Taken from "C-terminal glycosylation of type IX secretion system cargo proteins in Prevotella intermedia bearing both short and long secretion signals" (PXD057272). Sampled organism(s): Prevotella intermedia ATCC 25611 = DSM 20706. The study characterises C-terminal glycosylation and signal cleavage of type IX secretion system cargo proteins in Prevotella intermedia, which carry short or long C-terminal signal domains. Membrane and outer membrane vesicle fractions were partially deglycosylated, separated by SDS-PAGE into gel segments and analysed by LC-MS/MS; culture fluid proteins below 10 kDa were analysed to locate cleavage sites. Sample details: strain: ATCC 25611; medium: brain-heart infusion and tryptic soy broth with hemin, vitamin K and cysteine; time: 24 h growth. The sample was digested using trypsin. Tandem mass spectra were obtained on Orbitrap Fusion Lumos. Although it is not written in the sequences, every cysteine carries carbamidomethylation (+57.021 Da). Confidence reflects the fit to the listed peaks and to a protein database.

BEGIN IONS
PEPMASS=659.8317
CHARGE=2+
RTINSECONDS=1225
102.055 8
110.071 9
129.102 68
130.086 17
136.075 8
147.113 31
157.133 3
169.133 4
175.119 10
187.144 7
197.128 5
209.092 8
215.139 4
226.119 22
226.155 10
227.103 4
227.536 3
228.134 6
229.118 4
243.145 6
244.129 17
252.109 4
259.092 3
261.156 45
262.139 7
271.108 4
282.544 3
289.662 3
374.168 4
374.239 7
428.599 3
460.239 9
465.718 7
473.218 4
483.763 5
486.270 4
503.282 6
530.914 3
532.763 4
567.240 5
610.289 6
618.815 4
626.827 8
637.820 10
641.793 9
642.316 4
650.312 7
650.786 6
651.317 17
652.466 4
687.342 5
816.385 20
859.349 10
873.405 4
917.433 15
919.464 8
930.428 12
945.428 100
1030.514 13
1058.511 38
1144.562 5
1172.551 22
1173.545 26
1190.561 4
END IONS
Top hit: TLRDNSEEINK
Confidence: very high, 99%
Other possibilities: none in contention
Modified residues: none
Chemical formula: C53H91N17O22
Calculated monoisotopic mass: 1317.6525 Da
Precursor mass error: -2.7 ppm
Bond coverage: 7 of 10
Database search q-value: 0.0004
Neutral mass: 1317.649 Da
Peptide ends: one end was not made by the enzyme
Order taken from the database: T1-L2, R3-D4, N5-S6
Fragment assignments: E immonium = 102.055, y1-H2O = 129.102, y1-NH3 = 130.086, y1 = 147.113, a2 = 187.144, b2-H2O = 197.128, b2 = 215.139, IN internal = 228.134, y2-H2O = 243.145, y2-NH3 = 244.129, EE internal = 259.092, y2 = 261.156, y3 = 374.239, b8 2+ = 473.218, b4 = 486.270, y4 = 503.282, precursor-NH3 2+ = 651.317, b6 = 687.342, b7 = 816.385, a8 = 917.433, b8 = 945.428, a9 = 1030.514, b9 = 1058.511, a10 = 1144.562, b10 = 1172.551, b10 13C = 1173.545